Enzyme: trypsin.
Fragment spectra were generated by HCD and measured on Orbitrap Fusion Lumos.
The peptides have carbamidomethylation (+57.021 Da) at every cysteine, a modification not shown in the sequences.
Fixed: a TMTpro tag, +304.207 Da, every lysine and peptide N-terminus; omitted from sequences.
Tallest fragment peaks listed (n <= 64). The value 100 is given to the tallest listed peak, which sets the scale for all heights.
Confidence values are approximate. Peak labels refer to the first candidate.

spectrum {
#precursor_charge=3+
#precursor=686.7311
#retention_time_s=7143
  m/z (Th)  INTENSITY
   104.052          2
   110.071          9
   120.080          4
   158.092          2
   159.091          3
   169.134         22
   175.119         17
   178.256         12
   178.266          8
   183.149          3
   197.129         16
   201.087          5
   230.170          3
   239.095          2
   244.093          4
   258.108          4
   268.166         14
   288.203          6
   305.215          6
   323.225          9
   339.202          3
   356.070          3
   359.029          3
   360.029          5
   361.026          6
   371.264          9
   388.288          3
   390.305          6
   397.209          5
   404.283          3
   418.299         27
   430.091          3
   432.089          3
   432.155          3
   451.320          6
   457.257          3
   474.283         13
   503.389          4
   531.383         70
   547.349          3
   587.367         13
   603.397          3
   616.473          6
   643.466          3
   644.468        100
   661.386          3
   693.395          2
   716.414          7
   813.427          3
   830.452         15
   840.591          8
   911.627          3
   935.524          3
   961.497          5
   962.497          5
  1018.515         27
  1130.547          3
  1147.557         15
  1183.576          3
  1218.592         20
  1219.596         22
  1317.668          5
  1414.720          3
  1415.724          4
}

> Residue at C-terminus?
R = arginine.

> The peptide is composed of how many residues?
15 residues in total.

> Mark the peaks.
b3+ = 644.468, b2+ = 531.383, b1+ = 418.299, y8+ = 1018.515, y10+ isotope = 1219.596, internal PV-CO = 169.134, y10+ = 1218.592, y1+ = 175.119, internal PV = 197.129, y9+ = 1147.557, y6+ = 830.452, internal PVA = 268.166, y4+ = 587.367, y3+ = 474.283, b5+ = 840.591, y5+ = 716.414, a3+ = 616.473, a1+ = 390.305, cleaved tag = 305.215, y2+ = 288.203, y11+ = 1317.668, y7+ isotope = 962.497, y7+ = 961.497, internal PVAE = 397.209, internal AE = 201.087, y12+ isotope = 1415.724, internal NE = 244.093, internal AEG = 258.108, a2+ = 503.389, y12+ = 1414.720, internal EGMN = 432.155, y6-NH3+ = 813.427, imm(W) = 159.091, y3-NH3+ = 457.257, b6+ = 911.627, y1-NH3+ = 158.092, imm(M) = 104.052

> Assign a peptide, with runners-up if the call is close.
LLIPVAEGMNEIWLR (confidence 99%)

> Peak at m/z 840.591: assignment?
The peak at m/z 840.591 comes from b5+, that is, the first 5 residues (LLIPV), charge 1+.

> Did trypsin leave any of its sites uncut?
None were missed.

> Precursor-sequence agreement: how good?
The error is +2.3 ppm, given a calculated m/z of 686.7295.